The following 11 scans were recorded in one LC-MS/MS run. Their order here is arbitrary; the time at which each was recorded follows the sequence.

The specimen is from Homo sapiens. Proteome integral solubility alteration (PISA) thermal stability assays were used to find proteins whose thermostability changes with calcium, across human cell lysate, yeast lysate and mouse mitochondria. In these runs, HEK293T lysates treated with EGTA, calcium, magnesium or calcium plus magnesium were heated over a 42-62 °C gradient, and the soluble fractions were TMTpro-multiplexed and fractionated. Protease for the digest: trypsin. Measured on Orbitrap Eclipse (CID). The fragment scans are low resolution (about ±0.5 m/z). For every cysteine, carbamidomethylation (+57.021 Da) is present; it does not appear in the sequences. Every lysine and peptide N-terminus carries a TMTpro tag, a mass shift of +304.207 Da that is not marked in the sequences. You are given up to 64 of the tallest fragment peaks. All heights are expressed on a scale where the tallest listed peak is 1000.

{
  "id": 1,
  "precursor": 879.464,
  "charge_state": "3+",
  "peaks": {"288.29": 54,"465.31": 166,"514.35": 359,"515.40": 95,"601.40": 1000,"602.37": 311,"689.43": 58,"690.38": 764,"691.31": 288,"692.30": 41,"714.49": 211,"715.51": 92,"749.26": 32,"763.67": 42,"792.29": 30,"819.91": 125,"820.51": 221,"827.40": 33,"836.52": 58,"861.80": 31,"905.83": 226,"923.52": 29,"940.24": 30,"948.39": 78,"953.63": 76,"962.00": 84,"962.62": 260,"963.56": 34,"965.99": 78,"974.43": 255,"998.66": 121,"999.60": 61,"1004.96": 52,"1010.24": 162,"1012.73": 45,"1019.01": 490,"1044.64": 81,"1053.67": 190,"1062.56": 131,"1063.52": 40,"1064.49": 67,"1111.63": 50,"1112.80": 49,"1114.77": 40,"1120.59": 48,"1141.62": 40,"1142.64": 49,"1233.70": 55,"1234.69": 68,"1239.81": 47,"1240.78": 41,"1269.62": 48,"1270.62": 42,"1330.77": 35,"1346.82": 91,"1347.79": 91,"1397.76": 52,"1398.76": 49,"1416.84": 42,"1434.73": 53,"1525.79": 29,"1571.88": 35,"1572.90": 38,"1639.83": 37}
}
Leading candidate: CPQPPQEQQQLNGLISPELR
Certainty: very strong
Assigned peaks: [(288.29, "y2"), (465.31, "b1"), (514.35, "y4"), (515.40, "y4 iso1"), (601.40, "y5"), (602.37, "y5 iso1"), (690.38, "b3"), (691.31, "b3 iso1"), (714.49, "y6"), (715.51, "y6 iso1"), (763.67, "b10(2+)"), (819.91, "b11(2+)"), (905.83, "b13(2+)"), (962.00, "b14(2+)"), (974.43, "y17(2+)"), (998.66, "y9"), (999.60, "y9 iso1"), (1019.01, "b15(2+)"), (1111.63, "y10"), (1141.62, "b7"), (1239.81, "y11"), (1240.78, "y11 iso1"), (1269.62, "b8"), (1270.62, "b8 iso1"), (1397.76, "b9"), (1398.76, "b9 iso1"), (1525.79, "b10")]
RT (min): 92.6

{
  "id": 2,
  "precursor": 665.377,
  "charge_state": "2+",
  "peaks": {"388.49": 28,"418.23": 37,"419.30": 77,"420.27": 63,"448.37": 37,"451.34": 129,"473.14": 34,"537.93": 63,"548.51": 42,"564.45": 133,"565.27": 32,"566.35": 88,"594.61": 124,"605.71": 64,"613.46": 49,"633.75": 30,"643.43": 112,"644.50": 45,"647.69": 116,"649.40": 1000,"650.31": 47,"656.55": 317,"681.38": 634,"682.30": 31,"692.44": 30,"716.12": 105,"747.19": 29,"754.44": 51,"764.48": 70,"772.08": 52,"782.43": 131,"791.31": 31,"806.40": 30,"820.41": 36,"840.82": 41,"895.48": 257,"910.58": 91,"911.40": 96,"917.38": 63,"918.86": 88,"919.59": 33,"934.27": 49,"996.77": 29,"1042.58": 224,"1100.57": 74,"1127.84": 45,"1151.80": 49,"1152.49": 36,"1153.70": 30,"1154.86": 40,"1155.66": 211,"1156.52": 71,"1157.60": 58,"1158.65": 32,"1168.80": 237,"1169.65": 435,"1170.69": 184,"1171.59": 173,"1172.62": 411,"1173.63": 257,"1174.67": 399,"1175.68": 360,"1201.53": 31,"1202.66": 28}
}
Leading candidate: NFDTIFLR
Certainty: very strong
Assigned peaks: [(418.23, "y3-NH3"), (419.30, "b1"), (566.35, "b2"), (649.40, "y5"), (650.31, "y5 iso1"), (656.55, "parent-H2O(2+)"), (681.38, "b3"), (682.30, "b3 iso1"), (754.44, "a4"), (782.43, "b4"), (895.48, "b5"), (911.40, "y7"), (1042.58, "b6"), (1155.66, "b7"), (1156.52, "b7 iso1")]
RT (min): 106.7

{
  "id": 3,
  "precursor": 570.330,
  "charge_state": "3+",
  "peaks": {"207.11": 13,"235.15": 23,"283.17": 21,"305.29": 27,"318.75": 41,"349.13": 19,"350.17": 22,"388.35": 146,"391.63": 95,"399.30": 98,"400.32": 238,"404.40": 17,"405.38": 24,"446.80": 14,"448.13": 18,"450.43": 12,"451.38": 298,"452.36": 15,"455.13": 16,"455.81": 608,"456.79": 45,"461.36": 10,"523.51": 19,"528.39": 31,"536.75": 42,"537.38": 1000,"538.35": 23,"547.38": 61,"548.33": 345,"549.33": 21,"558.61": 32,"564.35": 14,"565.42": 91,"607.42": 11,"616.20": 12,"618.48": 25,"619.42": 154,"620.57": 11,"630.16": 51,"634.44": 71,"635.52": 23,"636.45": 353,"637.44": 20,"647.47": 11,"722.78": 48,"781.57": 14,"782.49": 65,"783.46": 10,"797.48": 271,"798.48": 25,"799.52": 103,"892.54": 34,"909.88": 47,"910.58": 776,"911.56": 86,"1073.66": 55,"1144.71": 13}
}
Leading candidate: VTEYLYANK
Certainty: very strong
Assigned peaks: [(283.17, "y2(2+)"), (318.75, "y3(2+)"), (399.30, "b4(2+)"), (400.32, "y4(2+)"), (451.38, "y1"), (452.36, "y1 iso1"), (455.81, "b5(2+)"), (528.39, "b6-H2O(2+)"), (537.38, "b6(2+)"), (547.38, "y2-H2O"), (548.33, "y2-NH3"), (549.33, "y2-NH3 iso1"), (565.42, "y2"), (618.48, "y3-H2O"), (619.42, "y3-NH3"), (620.57, "y3-NH3 iso1"), (630.16, "b8(2+)"), (634.44, "b3"), (635.52, "b3 iso1"), (636.45, "y3"), (637.44, "y3 iso1"), (782.49, "y4-NH3"), (783.46, "y4-NH3 iso1"), (797.48, "b4"), (798.48, "b4 iso1"), (799.52, "y4"), (892.54, "b5-H2O"), (910.58, "b5"), (911.56, "b5 iso1"), (1073.66, "b6"), (1144.71, "b7")]
RT (min): 82.4

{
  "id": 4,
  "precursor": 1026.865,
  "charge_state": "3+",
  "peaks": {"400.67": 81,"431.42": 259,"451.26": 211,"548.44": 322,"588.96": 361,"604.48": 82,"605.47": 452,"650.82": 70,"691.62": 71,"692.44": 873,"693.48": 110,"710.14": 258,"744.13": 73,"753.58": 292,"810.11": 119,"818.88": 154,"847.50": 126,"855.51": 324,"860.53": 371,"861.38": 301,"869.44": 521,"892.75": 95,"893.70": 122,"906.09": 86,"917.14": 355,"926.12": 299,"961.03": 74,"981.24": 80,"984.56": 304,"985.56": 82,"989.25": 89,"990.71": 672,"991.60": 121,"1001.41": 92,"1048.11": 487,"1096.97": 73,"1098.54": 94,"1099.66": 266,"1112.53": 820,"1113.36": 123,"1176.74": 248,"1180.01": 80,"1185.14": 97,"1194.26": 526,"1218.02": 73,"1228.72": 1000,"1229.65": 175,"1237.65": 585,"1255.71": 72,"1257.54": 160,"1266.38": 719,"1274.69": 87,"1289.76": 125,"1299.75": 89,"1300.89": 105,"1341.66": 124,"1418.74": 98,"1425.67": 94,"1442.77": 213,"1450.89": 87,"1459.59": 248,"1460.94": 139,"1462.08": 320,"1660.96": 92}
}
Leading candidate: RSVVDSLDIESMTIEDEYSGPK
Certainty: very strong
Assigned peaks: [(431.42, "b5(2+)"), (451.26, "y1"), (548.44, "y2 or b2"), (588.96, "b8(2+)"), (605.47, "y3"), (692.44, "y4"), (693.48, "y4 iso1"), (710.14, "b10(2+)"), (753.58, "b11(2+)"), (810.11, "b12-H2O(2+)"), (818.88, "b12(2+)"), (855.51, "y5"), (860.53, "b13-H2O(2+)"), (869.44, "b13(2+)"), (917.14, "b14-H2O(2+)"), (926.12, "b14(2+)"), (984.56, "y6"), (985.56, "y6 iso1"), (990.71, "b15(2+)"), (1048.11, "b16(2+)"), (1099.66, "y7"), (1112.53, "b17(2+)"), (1176.74, "b8"), (1185.14, "b18-H2O(2+)"), (1194.26, "b18(2+)"), (1228.72, "y8"), (1229.65, "y8 iso1"), (1237.65, "b19(2+)"), (1266.38, "y20(2+) or b20(2+)"), (1289.76, "b9"), (1300.89, "y21-H2O(2+)"), (1341.66, "y9"), (1418.74, "b10"), (1442.77, "y10"), (1660.96, "y12")]
RT (min): 133.7

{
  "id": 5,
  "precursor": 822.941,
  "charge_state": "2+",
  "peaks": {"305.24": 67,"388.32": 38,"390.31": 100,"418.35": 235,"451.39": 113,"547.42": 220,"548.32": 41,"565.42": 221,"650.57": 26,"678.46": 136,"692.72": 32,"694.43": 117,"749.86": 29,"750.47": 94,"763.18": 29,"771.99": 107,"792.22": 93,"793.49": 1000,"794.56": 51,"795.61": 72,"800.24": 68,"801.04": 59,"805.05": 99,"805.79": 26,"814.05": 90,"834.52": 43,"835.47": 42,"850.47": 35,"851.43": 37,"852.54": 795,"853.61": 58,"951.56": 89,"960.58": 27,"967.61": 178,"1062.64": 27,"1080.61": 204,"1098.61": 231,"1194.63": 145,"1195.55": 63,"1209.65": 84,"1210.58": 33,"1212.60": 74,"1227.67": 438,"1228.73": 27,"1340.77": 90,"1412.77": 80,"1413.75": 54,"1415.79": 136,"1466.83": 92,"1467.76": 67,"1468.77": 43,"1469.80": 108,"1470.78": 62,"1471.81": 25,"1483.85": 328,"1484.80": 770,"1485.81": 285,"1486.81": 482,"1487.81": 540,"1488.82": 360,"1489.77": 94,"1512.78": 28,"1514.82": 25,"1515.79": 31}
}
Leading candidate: IEMDGTENK
Certainty: very strong
Assigned peaks: [(390.31, "a1"), (418.35, "b1"), (451.39, "y1"), (547.42, "b2"), (565.42, "y2"), (650.57, "a3"), (678.46, "b3"), (694.43, "y3"), (793.49, "b4"), (794.56, "b4 iso1"), (795.61, "y4"), (814.05, "parent-H2O(2+)"), (834.52, "y5-H2O"), (850.47, "b5"), (852.54, "y5"), (853.61, "y5 iso1"), (951.56, "b6"), (967.61, "y6"), (1062.64, "b7-H2O"), (1080.61, "b7"), (1098.61, "y7"), (1194.63, "b8"), (1195.55, "b8 iso1"), (1209.65, "y8-H2O"), (1227.67, "y8"), (1228.73, "y8 iso1")]
RT (min): 42.0

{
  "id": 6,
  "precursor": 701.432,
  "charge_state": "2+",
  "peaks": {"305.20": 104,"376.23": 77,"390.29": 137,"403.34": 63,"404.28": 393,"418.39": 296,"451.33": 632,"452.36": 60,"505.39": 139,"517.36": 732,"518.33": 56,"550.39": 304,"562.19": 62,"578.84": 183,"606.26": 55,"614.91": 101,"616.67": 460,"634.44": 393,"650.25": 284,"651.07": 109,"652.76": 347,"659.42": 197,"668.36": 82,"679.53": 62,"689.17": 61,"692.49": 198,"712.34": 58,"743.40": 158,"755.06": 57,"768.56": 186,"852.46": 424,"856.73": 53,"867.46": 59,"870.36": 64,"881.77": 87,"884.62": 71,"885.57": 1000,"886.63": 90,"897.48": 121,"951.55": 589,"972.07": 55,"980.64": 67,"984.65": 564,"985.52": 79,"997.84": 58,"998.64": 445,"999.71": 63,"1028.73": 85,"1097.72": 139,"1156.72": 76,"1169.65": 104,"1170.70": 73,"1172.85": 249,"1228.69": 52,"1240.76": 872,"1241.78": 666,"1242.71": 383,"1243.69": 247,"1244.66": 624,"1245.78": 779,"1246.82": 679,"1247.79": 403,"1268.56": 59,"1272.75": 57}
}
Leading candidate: ISEAFVK
Certainty: strong
Assigned peaks: [(390.29, "a1"), (418.39, "b1"), (451.33, "y1"), (452.36, "y1 iso1"), (505.39, "b2"), (550.39, "y2"), (606.26, "a3"), (634.44, "b3"), (679.53, "y3-H2O"), (692.49, "parent-H2O(2+)"), (768.56, "y4"), (852.46, "b5"), (897.48, "y5"), (951.55, "b6"), (984.65, "y6"), (985.52, "y6 iso1")]
RT (min): 71.3

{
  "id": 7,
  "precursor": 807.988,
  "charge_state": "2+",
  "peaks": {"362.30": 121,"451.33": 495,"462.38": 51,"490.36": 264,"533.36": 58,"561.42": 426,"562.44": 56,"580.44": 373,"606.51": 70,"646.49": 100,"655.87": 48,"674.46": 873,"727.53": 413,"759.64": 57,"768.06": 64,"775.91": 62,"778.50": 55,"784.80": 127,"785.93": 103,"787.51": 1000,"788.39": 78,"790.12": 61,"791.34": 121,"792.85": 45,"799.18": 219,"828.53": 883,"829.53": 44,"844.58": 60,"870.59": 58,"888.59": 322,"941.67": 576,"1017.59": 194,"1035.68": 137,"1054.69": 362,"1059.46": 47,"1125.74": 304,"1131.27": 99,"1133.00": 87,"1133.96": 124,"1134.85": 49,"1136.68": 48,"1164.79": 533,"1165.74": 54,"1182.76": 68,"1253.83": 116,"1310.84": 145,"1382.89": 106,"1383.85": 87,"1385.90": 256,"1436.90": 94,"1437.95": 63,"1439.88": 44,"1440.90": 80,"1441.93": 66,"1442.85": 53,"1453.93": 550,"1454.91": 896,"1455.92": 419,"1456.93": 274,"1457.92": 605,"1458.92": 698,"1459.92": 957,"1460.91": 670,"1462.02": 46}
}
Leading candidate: GQALITFEK
Certainty: very strong
Assigned peaks: [(362.30, "b1"), (451.33, "y1"), (462.38, "a2"), (490.36, "b2"), (533.36, "a3"), (561.42, "b3"), (580.44, "y2"), (646.49, "a4"), (674.46, "b4"), (727.53, "y3"), (759.64, "a5"), (787.51, "b5"), (788.39, "b5 iso1"), (799.18, "parent-H2O(2+)"), (828.53, "y4"), (829.53, "y4 iso1"), (870.59, "b6-H2O"), (888.59, "b6"), (941.67, "y5"), (1017.59, "b7-H2O"), (1035.68, "b7"), (1054.69, "y6"), (1125.74, "y7"), (1136.68, "a8"), (1164.79, "b8"), (1165.74, "b8 iso1"), (1253.83, "y8")]
RT (min): 84.6

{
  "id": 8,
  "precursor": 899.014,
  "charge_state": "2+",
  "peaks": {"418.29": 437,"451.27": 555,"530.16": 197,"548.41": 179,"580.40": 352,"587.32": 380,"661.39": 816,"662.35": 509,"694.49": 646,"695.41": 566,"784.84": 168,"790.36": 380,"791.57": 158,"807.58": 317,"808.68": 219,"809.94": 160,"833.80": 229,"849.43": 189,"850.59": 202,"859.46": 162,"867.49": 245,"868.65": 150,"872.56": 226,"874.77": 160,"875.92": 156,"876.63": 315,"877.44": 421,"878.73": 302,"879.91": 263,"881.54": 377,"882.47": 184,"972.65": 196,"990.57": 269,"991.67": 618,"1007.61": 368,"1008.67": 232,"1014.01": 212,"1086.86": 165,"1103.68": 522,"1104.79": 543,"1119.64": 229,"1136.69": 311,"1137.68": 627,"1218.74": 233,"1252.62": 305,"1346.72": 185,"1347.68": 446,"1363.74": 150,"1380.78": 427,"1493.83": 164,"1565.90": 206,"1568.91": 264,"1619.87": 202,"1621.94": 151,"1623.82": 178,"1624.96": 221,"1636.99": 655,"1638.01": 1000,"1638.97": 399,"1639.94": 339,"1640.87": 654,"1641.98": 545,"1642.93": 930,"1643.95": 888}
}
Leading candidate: IQDESLINEK
Certainty: very strong
Assigned peaks: [(418.29, "b1"), (451.27, "y1"), (580.40, "y2"), (661.39, "b3"), (694.49, "y3"), (790.36, "b4"), (807.58, "y4"), (849.43, "a5"), (859.46, "b5-H2O"), (877.44, "b5"), (990.57, "b6"), (1007.61, "y6"), (1008.67, "y6 iso1"), (1103.68, "b7"), (1119.64, "y7-NH3"), (1136.69, "y7"), (1346.72, "b9")]
RT (min): 66.8

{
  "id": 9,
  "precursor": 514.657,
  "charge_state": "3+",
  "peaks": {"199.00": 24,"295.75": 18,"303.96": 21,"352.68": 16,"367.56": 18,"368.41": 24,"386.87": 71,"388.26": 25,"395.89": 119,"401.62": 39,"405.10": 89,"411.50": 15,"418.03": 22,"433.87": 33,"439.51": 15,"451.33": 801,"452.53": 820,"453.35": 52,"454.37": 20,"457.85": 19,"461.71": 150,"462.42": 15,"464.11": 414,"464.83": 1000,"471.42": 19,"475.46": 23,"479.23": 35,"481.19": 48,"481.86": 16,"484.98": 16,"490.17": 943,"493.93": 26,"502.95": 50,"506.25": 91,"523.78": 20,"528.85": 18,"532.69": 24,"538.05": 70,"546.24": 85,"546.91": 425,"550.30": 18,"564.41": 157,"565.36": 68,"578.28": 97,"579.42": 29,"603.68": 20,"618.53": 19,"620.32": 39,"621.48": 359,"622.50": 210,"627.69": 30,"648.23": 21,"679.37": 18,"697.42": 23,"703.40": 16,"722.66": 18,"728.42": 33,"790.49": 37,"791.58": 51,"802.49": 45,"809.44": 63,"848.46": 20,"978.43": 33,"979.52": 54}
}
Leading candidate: AMLTSLGLK
Certainty: very strong
Assigned peaks: [(395.89, "b5-H2O(2+)"), (405.10, "b5(2+)"), (451.33, "y1"), (452.53, "b6-H2O(2+)"), (461.71, "y6(2+) or b6(2+)"), (479.23, "a2"), (490.17, "b7(2+)"), (546.24, "b8(2+) or y2-H2O"), (564.41, "y2"), (565.36, "y2 iso1"), (620.32, "b3"), (621.48, "y3"), (790.49, "b5-H2O"), (978.43, "b7")]
RT (min): 112.1

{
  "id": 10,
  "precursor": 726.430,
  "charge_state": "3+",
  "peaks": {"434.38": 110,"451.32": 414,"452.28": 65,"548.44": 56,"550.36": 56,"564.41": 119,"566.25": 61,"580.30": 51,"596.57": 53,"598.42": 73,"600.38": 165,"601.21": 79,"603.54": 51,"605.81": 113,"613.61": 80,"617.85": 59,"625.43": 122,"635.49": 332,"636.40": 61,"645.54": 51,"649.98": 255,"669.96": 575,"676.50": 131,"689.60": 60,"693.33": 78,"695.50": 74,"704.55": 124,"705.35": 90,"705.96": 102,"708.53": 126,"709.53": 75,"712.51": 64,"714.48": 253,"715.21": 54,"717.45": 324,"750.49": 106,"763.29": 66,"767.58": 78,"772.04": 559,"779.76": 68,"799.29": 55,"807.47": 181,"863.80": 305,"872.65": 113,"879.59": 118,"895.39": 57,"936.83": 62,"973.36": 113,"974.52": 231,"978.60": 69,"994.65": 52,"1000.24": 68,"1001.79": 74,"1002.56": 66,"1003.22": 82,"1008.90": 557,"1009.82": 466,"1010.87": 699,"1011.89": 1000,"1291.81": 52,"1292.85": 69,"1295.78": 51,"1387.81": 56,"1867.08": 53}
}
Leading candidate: EWFKVEDAIK
Certainty: very strong
Assigned peaks: [(434.38, "b1 or y1-NH3"), (451.32, "y1"), (452.28, "y1 iso1"), (564.41, "y2"), (600.38, "b4(2+)"), (635.49, "y3"), (636.40, "y3 iso1"), (649.98, "b5(2+)"), (714.48, "b6(2+)"), (750.49, "y4"), (767.58, "b3"), (772.04, "b7(2+)"), (779.76, "y8(2+)"), (807.47, "b8(2+)"), (863.80, "b9(2+) or y9-H2O(2+)"), (872.65, "y9(2+)"), (879.59, "y5"), (978.60, "y6")]
RT (min): 117.2

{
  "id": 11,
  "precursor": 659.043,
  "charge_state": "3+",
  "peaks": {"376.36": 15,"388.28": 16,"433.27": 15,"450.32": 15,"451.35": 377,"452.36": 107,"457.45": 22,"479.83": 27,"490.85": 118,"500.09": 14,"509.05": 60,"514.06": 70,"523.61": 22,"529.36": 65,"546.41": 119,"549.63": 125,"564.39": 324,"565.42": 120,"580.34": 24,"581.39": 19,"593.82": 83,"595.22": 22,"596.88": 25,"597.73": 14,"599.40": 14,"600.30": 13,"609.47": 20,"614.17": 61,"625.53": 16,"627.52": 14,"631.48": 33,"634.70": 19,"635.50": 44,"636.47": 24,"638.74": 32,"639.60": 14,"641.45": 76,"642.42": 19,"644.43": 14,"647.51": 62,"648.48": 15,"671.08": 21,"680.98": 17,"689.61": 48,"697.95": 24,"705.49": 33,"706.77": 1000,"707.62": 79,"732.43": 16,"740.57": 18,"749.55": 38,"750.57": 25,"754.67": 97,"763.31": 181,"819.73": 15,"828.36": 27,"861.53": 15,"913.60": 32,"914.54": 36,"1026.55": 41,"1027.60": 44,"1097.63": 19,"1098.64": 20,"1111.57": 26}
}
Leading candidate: FFQADIAENALK
Certainty: very strong
Assigned peaks: [(451.35, "y1"), (546.41, "y2-H2O"), (549.63, "b7(2+)"), (564.39, "y2"), (565.42, "y2 iso1"), (635.50, "y3"), (636.47, "y3 iso1"), (671.08, "b9(2+)"), (706.77, "b10(2+)"), (749.55, "y4"), (763.31, "b11(2+)"), (913.60, "b5"), (1026.55, "b6"), (1097.63, "b7")]
RT (min): 129.2